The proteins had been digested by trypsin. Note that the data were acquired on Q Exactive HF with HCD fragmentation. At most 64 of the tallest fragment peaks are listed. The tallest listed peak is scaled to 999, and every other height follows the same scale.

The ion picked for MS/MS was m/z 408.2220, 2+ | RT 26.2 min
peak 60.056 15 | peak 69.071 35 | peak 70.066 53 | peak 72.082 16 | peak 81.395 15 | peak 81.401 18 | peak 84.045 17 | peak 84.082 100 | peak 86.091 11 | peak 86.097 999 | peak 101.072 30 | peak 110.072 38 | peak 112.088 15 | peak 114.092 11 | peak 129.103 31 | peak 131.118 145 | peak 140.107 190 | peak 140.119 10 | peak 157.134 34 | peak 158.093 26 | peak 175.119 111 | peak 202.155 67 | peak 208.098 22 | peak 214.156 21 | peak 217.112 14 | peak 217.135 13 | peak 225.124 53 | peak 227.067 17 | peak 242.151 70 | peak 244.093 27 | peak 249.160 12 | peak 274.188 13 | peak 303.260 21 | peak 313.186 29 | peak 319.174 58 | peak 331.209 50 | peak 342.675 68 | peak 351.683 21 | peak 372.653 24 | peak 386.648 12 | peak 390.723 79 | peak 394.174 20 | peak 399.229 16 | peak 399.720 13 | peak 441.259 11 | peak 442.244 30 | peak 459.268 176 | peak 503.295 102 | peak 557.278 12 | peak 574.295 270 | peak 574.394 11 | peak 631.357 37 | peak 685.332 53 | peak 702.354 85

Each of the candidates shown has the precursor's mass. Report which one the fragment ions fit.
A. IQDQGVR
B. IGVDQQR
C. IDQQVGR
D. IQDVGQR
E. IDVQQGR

Answer: A

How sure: 99%
What each peak is: 72.082 (immonium V), 84.045 (immonium Q-NH3), 86.097 (immonium L/I), 101.072 (immonium Q), 112.088 (immonium R-NH3), 158.093 (y1-NH3), 175.119 (y1), 214.156 (a2), 225.124 (b2-NH3), 242.151 (b2), 244.093 (internal QD), 274.188 (y2), 331.209 (y3), 342.675 (y6-H2O²⁺), 351.683 (y6²⁺), 441.259 (y4-H2O), 442.244 (y4-NH3), 459.268 (y4), 574.295 (y5), 685.332 (y6-NH3), 702.354 (y6)